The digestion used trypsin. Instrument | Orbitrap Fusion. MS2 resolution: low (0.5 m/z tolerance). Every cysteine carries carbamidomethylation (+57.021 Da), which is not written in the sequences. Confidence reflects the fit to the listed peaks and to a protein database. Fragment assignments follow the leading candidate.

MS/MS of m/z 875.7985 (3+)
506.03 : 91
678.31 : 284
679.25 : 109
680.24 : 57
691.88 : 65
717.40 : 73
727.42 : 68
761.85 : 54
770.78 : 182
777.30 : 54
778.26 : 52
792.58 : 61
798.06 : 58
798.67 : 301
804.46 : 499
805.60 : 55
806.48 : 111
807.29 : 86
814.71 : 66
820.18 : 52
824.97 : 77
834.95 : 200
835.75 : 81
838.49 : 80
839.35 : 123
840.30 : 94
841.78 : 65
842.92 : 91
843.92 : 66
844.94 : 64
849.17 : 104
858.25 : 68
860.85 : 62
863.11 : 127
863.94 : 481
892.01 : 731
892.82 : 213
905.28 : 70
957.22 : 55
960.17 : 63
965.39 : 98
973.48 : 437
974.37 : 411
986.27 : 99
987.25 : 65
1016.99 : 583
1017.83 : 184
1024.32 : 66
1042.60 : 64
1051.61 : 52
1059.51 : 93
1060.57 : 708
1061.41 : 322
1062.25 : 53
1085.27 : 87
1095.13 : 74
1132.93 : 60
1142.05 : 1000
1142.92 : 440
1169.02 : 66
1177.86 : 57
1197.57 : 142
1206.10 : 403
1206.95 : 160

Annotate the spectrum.
* 506.03 = b4
* 678.31 = y6
* 679.25 = y6 iso1
* 691.88 = y12++
* 727.42 = y13++
* 770.78 = y14++
* 804.46 = y23+++
* 806.48 = y15++
* 834.95 = y16++
* 863.94 = y17++
* 892.01 = y18++
* 973.48 = y19++
* 1016.99 = y20++
* 1060.57 = y21++
* 1085.27 = b11
* 1142.05 = y22++
* 1177.86 = b23++
* 1206.10 = y23++

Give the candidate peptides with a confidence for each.
TLQYSSYGGGASALQHVQVPIPVPR (confidence 99%)

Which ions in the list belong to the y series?
y6, y12, y13, y14, y15, y16, y17, y18, y19, y20, y21, y22 and y23.